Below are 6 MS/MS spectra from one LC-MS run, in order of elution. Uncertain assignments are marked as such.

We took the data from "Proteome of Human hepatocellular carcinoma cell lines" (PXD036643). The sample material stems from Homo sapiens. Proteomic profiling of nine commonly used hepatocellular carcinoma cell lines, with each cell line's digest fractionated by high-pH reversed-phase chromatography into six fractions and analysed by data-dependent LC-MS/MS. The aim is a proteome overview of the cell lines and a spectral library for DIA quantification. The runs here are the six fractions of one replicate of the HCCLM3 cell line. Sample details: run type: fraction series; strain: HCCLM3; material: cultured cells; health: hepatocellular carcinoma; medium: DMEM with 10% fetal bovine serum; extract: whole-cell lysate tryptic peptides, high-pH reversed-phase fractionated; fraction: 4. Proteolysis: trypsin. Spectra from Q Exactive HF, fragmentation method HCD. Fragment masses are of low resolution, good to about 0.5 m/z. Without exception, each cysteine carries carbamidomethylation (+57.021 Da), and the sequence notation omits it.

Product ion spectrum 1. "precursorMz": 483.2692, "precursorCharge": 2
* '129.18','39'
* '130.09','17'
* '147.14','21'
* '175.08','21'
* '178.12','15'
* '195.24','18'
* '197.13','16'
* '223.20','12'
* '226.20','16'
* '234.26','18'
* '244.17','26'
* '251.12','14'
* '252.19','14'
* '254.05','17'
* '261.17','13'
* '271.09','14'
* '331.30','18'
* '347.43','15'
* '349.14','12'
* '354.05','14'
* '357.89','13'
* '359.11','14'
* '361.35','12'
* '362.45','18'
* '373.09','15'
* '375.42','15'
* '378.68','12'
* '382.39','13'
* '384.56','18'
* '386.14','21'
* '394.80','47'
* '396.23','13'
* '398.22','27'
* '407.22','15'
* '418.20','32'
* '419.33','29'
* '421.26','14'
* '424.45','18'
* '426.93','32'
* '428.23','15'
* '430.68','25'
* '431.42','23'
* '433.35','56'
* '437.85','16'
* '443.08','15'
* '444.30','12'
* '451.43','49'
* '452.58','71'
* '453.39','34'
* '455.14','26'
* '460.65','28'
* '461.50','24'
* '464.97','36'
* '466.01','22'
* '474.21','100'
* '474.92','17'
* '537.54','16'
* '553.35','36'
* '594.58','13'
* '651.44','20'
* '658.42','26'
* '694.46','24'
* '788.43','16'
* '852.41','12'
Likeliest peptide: IHRPM(+15.99)APK (0.85)
Calculated monoisotopic mass: 964.5277 Da | Precursor mass error: -3.9 ppm
Fragment ions: {"129.18": "y1-H2O", "147.14": "y1", "223.20": "a2", "226.20": "y2-H2O", "244.17": "y2", "251.12": "b2", "407.22": "b3", "426.93": "y7 2+", "474.21": "precursor-H2O 2+", "651.44": "b5", "852.41": "y7"}

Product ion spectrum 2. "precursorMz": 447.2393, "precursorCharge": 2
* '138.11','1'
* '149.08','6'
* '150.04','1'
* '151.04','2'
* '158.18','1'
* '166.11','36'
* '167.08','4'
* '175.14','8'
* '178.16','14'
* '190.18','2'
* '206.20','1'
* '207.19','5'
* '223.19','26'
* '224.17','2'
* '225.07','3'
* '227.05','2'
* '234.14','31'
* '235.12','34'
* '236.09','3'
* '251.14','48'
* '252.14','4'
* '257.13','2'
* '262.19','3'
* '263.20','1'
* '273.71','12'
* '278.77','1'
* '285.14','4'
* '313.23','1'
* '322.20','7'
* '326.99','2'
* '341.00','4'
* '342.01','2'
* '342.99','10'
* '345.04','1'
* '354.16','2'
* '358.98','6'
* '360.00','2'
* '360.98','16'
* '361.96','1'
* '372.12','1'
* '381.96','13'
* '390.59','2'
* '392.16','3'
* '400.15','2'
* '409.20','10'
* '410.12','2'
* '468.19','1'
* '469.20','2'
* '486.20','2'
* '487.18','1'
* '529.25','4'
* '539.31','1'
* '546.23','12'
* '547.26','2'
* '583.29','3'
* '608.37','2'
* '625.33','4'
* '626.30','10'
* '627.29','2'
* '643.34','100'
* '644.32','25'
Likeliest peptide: LHPHFSR (0.95)
Calculated monoisotopic mass: 892.4668 Da | Precursor mass error: -3.0 ppm
Fragment ions: {"175.14": "y1", "223.19": "a2", "251.14": "b2", "262.19": "y2", "273.71": "y4 2+", "322.20": "y5 2+", "392.16": "y3-NH3", "409.20": "y3", "410.12": "y3 iso1", "529.25": "y4-NH3", "546.23": "y4", "547.26": "y4 iso1", "625.33": "y5-H2O", "626.30": "y5-NH3", "627.29": "y5-NH3 iso1", "643.34": "y5", "644.32": "y5 iso1"}

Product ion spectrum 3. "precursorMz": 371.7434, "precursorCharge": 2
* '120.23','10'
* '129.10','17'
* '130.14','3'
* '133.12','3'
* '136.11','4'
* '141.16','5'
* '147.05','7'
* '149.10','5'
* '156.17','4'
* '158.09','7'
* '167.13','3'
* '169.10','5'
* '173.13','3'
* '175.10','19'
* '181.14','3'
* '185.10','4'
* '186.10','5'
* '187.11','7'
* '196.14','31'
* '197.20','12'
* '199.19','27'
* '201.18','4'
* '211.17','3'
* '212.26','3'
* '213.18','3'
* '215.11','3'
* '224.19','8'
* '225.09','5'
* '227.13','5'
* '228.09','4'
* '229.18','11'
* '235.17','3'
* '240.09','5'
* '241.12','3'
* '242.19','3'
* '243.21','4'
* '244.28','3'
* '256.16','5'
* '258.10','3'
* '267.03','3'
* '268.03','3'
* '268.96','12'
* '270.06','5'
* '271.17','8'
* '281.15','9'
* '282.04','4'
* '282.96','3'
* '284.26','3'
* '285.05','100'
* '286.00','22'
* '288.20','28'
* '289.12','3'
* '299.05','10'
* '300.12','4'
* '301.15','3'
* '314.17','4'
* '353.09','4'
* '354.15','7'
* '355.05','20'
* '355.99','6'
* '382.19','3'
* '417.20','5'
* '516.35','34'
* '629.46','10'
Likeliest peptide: no confident match

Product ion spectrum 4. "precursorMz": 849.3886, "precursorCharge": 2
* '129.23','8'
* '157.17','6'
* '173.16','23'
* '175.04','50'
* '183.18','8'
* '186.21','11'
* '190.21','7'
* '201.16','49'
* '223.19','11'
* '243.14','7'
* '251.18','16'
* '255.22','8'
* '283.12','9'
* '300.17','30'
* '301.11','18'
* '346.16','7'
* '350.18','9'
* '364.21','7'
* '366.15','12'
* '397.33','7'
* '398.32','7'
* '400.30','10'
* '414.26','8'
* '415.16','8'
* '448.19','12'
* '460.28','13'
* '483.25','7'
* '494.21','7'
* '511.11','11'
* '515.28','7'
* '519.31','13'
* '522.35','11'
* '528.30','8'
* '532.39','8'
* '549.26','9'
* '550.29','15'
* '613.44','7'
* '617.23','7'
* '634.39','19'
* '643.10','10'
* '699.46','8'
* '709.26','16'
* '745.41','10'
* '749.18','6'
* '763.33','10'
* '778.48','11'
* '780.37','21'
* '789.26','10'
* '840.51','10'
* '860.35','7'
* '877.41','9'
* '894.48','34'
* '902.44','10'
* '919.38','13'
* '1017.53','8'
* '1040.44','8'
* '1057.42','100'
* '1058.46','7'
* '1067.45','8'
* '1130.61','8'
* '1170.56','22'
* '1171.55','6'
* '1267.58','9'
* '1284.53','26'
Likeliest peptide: SQMATERDLM(+15.99)AWSR (0.50); else SQM(+15.99)ATERDLMAWSR (0.05)
Too few site-determining ions to place the modification firmly.
Fragment ions (first sequence): {"157.17": "y1-H2O", "175.04": "y1", "400.30": "b4-H2O", "448.19": "y3", "460.28": "b8 2+", "519.31": "y4 or b5", "840.51": "precursor-H2O 2+", "877.41": "y7-NH3", "894.48": "y7", "902.44": "b8-NH3", "919.38": "b8"}

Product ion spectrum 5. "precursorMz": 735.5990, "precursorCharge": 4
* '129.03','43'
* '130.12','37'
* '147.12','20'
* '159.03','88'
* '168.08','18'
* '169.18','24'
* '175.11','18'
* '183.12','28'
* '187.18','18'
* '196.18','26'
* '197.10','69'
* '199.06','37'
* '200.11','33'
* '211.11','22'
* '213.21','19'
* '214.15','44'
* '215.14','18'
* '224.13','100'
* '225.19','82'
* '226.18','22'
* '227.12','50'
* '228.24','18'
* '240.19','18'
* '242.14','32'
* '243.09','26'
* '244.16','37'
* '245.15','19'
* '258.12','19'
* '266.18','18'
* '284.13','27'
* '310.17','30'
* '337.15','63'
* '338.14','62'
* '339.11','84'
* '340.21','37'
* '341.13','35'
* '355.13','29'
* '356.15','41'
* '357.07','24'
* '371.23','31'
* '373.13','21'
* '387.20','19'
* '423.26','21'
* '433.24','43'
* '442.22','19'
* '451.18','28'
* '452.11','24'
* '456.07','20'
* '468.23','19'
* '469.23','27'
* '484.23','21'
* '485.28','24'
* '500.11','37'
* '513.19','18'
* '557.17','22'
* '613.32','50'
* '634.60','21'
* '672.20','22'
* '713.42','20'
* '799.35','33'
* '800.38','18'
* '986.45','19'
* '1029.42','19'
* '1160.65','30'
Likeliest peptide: QLNLPENTDDWTKEDVNQWLESHK (0.90)
Calculated monoisotopic mass: 2938.3733 Da | Precursor mass error: -2.2 ppm
Fragment ions: {"129.03": "y1-H2O", "147.12": "y1", "159.03": "imm W", "214.15": "a2", "224.13": "b2-H2O", "242.14": "b2", "266.18": "y2-H2O", "284.13": "y2", "339.11": "b3-NH3", "356.15": "b3", "371.23": "y3", "451.18": "b4-H2O", "469.23": "b4", "500.11": "y4", "613.32": "y5", "799.35": "y6", "800.38": "y6 iso1"}

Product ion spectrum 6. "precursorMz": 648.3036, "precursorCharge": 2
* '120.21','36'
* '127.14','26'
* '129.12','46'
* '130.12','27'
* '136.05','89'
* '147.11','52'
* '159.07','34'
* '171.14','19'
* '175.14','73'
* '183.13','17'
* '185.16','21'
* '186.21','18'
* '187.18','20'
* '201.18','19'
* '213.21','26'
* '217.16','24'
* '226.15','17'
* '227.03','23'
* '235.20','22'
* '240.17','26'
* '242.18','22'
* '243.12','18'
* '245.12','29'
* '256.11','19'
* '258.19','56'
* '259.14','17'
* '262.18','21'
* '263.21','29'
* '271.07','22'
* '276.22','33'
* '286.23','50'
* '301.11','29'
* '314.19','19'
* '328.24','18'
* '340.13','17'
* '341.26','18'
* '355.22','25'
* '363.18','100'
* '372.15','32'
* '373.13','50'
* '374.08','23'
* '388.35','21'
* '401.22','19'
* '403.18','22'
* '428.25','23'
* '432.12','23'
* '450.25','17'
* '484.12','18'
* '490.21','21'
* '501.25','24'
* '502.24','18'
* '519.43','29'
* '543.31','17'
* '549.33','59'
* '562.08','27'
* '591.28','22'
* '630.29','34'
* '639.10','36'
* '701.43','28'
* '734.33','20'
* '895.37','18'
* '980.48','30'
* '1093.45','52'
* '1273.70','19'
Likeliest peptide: no confident match